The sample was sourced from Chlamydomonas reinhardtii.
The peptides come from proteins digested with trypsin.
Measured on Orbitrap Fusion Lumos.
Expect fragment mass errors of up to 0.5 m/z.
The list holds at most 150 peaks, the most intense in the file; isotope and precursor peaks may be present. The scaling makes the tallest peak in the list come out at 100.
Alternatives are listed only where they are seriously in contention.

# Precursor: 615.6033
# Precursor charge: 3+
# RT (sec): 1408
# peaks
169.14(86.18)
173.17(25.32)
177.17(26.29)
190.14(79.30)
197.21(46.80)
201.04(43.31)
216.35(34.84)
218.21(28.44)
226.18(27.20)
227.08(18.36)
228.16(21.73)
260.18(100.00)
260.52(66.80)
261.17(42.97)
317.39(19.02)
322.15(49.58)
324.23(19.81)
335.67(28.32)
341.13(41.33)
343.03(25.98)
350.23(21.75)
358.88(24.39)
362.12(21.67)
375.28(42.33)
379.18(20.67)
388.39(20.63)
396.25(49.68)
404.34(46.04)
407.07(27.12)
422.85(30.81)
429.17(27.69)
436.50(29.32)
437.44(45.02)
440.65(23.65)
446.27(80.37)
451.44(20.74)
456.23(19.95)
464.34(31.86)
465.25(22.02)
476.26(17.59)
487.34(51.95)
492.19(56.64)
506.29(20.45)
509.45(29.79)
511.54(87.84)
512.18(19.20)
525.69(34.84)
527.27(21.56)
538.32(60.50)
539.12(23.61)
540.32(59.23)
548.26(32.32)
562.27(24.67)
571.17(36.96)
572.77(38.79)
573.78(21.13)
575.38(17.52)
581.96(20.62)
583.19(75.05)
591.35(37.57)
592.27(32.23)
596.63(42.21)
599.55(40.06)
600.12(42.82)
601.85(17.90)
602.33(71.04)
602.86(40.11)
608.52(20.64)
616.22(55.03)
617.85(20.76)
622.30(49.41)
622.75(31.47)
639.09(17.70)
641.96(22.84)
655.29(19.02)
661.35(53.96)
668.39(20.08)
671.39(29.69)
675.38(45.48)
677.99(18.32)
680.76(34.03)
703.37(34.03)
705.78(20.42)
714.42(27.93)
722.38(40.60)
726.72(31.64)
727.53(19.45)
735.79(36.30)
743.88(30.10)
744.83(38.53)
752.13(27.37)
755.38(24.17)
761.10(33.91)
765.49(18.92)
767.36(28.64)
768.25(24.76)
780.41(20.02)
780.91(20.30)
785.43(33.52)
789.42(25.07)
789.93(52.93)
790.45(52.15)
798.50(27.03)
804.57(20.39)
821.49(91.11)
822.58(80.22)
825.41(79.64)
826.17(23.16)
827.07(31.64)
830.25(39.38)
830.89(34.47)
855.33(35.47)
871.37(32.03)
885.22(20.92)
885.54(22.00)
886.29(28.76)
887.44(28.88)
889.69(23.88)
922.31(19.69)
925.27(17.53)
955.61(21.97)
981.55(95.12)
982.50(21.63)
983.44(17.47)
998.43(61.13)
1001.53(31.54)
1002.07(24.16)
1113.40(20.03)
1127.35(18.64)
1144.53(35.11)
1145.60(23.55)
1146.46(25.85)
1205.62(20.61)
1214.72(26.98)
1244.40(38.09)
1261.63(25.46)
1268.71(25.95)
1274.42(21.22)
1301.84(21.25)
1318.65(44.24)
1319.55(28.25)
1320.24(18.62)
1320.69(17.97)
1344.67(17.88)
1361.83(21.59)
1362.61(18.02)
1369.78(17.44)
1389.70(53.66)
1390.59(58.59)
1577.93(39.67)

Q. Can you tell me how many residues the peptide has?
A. The peptide is 16 residues long.

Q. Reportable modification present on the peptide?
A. Yes - carbamidomethylation on C5, carbamidomethylation on C9 and carbamidomethylation on C10.

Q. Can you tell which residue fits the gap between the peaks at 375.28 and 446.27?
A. gap=70.99; residue=alanine (A); residue mass=71.04

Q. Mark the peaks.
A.
| m/z | ion |
|---|---|
| 260.18 | y2 +LK |
| 375.28 | y3 +D |
| 446.27 | y4 +A |
| 661.35 | y6 +SK |
| 821.49 | y7 +C(cam) |
| 981.55 | y8 +C(cam) |
| 1144.53 | y9 +Y |
| 572.77 | y9++ |
| 680.76 | y11++ +TD |
| 761.10 | y12++ +C(cam) |
| 789.42 | y13++ +G |
| 197.21 | b2 +VP |
| 735.79 | b13++ |
| 169.14 | a2 |
| 982.50 | y8 13C |
| 1145.60 | y9 13C |

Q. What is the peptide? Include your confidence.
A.
- VPAGC(cam)TDYC(cam)C(cam)SKADLK	99%

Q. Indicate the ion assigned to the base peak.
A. That's y2 at m/z 260.18, in other words the last 2 residues (LK), charge 1+.

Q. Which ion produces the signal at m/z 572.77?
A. The ion observed at m/z 572.77 is y9++. It represents the last 9 residues (YCCSKADLK), charge 2+.

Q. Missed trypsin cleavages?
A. 1 missed, following K12.